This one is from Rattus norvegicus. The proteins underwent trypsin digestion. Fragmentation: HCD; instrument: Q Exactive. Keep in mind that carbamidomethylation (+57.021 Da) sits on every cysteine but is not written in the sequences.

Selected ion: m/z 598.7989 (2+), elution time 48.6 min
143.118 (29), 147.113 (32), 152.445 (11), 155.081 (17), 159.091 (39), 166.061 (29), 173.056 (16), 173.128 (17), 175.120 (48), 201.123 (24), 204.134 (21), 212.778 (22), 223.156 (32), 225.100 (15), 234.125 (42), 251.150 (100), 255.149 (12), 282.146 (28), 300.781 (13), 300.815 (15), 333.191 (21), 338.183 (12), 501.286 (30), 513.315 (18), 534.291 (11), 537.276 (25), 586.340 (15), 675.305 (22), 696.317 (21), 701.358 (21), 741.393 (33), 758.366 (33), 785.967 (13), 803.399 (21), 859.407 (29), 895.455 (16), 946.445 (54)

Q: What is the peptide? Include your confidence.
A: LHSTPCPAWK
ID confidence: 0.99
Lower-ranked matches: none found

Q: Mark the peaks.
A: [(147.113, "y1"), (333.191, "y2"), (501.286, "y4"), (758.366, "y6"), (859.407, "y7"), (946.445, "y8"), (251.150, "b2"), (338.183, "b3"), (696.317, "b6"), (223.156, "a2"), (225.100, "HS internal"), (159.091, "Imm-W")]

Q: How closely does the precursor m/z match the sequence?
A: A theoretical m/z of 598.7977 puts the error at +2.0 ppm.

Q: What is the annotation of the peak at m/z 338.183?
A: The annotation at m/z 338.183 is b3, which stands for the first 3 residues (LHS), charge 1+.

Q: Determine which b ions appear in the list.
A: b2, b3 and b6.

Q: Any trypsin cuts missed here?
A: Missed cleavages: none.